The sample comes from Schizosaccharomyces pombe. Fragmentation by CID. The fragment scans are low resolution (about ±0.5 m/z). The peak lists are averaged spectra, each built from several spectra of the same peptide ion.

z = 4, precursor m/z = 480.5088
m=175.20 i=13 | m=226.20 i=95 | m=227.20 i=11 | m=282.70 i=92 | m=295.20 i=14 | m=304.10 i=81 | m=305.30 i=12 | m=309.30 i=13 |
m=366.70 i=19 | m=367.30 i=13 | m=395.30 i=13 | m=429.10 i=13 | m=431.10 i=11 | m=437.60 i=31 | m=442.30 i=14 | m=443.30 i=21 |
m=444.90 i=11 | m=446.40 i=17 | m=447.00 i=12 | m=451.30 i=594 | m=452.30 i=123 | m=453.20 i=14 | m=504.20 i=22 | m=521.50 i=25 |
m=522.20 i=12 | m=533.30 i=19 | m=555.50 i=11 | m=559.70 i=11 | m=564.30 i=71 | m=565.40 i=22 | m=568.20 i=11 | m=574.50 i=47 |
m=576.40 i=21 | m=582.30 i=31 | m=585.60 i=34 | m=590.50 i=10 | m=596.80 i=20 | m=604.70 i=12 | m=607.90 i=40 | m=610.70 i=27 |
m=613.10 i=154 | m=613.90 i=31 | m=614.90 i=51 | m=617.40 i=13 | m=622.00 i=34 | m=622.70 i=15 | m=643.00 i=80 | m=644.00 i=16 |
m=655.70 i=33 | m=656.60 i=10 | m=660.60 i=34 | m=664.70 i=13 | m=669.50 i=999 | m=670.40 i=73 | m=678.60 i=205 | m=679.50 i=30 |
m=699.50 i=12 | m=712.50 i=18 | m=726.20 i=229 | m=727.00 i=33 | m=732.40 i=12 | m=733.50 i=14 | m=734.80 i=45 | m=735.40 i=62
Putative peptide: EIHAALDQVHGAIIFER
Confidence in the match: 99%
Modifications: none; Monoisotopic mass: 1918.0061 Da; Intensity explained: 70%; Protein: Eukaryotic translation initiation factor 3 subunit C (nip1, O14164); Order not fixed by the main ion series: E1-L6, V9-A12, I14-F15, E16-R17
Annotation: 226.20 b4^2 or y3^2; 282.70 y4^2; 304.10 y2; 451.30 y3 or b4; 504.20 b5-18; 521.50 y9^2; 564.30 y4; 565.40 y4 13C; 585.60 y10^2; 613.10 b12-18^2; 622.00 b12^2; 643.00 y11^2; 669.50 b13-18^2; 678.60 b13^2; 726.20 b14-18^2 or y13-18^2